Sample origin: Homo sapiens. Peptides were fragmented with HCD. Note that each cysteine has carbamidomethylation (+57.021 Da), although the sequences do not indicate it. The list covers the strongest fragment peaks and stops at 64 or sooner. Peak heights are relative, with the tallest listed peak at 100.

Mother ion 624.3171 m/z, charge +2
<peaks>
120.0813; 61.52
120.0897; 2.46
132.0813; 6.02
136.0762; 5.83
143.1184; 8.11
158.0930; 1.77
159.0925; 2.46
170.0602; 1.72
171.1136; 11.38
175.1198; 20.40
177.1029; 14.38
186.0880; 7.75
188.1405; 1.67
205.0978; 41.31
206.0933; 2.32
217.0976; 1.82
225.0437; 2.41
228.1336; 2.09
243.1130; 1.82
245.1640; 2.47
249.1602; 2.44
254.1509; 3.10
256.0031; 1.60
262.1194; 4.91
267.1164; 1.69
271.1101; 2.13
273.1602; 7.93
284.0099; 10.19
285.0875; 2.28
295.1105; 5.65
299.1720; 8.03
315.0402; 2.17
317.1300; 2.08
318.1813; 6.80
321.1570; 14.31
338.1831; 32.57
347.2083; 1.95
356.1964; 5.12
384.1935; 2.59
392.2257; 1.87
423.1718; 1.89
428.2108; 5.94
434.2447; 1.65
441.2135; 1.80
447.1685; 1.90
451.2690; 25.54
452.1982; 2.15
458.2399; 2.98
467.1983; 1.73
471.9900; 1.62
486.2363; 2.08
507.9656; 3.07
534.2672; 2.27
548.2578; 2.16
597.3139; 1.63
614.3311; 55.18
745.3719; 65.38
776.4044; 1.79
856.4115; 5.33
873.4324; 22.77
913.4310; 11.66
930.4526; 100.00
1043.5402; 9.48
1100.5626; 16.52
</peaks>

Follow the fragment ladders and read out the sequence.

For precursor m/z 624.3171 and charge 2+: neutral mass 1246.620 Da.

y series, C-terminal end first, starting from the mass of water plus a proton (19.018):
y1 175.1198: +156.1020 = R
y2 338.1831: +163.0633 = Y
y3 451.2690: +113.0859 = L/I
y4 614.3311: +163.0621 = Y
y5 745.3719: +131.0408 = M
y6 873.4324: +128.0605 = Q
y7 930.4526: +57.0202 = G
y8 1043.5402: +113.0876 = L/I
y9 1100.5626: +57.0224 = G
Mass difference, last y ion to MH+: 147.06 = F

b ladder from the N-terminus, baseline proton = 1.007:
b2 205.0978: +204.0905 = possibly F + G (order not shown)
b3 318.1813: +113.0835 = L/I

Answer: the peptide is FGLGQMYIYR, with calculated mass 1246.617 Da. The masses do not tell L from I, so that choice is not read from the ladders.

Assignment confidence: very strong, 99%
Assigned peaks:
120.0813 → immonium F
136.0762 → immonium Y
143.1184 → int(GL-28)
158.0930 → y1-17
171.1136 → int(GL)
175.1198 → y1
177.1029 → a2
186.0880 → int(GQ)
205.0978 → b2
228.1336 → int(GLG)
267.1164 → int(MY-28)
295.1105 → int(MY)
299.1720 → int(LGQ)
317.1300 → int(GQM)
318.1813 → b3
321.1570 → y2-17
338.1831 → y2
356.1964 → int(GLGQ)
423.1718 → int(QMY)
434.2447 → y3-17
451.2690 → y3
486.2363 → b5-17
614.3311 → y4
745.3719 → y5
856.4115 → y6-17
873.4324 → y6
913.4310 → y7-17
930.4526 → y7
1043.5402 → y8
1100.5626 → y9